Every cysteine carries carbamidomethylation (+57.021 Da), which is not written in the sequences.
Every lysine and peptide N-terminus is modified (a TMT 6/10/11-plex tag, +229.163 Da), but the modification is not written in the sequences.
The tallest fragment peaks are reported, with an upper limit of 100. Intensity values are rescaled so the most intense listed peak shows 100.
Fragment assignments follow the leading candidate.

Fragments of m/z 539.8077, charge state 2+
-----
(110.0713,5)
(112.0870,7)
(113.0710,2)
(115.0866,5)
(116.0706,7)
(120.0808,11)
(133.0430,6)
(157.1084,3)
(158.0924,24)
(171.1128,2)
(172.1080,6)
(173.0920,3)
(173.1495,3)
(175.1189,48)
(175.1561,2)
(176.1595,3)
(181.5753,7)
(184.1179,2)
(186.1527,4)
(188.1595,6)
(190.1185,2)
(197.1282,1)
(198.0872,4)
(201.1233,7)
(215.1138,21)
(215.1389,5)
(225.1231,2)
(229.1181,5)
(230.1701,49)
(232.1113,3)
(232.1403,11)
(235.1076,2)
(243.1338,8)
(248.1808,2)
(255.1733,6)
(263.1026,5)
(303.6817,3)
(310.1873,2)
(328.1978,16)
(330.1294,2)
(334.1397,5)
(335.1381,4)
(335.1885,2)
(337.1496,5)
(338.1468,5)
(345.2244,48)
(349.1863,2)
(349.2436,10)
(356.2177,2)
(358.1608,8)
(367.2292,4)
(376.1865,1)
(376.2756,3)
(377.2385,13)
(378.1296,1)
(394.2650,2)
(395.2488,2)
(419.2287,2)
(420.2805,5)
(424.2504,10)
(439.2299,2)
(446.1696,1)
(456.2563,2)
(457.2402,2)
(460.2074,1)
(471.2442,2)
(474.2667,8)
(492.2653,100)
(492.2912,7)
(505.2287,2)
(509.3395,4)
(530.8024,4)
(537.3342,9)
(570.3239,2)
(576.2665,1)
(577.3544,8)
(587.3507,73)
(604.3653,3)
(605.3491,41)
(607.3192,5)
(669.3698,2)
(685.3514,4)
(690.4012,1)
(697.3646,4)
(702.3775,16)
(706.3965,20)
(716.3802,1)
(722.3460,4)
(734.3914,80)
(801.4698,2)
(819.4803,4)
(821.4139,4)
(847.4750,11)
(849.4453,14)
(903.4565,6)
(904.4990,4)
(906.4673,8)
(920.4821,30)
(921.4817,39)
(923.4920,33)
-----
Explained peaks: y1 175.1189, y2 232.1403, y3 345.2244, y4 474.2667, y5 587.3507, y6 702.3775, b1 377.2385, b2 492.2653, b3 605.3491, b4 734.3914, b5 847.4750, b6 904.4990, y1-18 157.1084, y1-17 158.0924, y2-17 215.1138, y3-17 328.1978, y4-18 456.2563, y4-17 457.2402, y5-17 570.3239, y6-17 685.3514, b4-18 716.3802, a1 349.2436, a3 577.3544, a4 706.3965, a5 819.4803, parent-18^2+ 530.8024, internal LG 171.1128, internal DI-28 201.1233, internal IE-28 215.1389, internal IE-18 225.1231, internal DI 229.1181, internal IE 243.1338, internal IEL 356.2177, internal DIE 358.1608, internal DIEL 471.2442, immonium R-17 112.0870, immonium F 120.0808, tag ion 230.1701
Peptide candidates: {"FDIELGR": "60%", "FDIEIGR": "35%"}
Precursor neutral mass: 1077.601 Da
Likely also present: HGICVVDDFLGR (3+, m/z 539.62): b2 424.2504, y4 492.2912, b3 537.3342, y5 607.3192, b4 697.3646, y6 722.3460, y7 821.4139, y8 920.4821

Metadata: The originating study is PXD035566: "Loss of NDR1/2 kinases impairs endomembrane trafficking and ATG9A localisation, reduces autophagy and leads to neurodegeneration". Sample origin: Mus musculus. Recorded for this sample: strain: C57BL/6J background; material: hippocampus; time: postnatal day 20; extract: total proteome (phospho-enrichment flow-through), high-pH reversed-phase fraction; tmt mix: 5 control and 5 Ndr1/2 double knockout hippocampi; fraction: high-pH fraction 4. The protease here was trypsin. Instrument = Orbitrap Eclipse; fragmentation = HCD.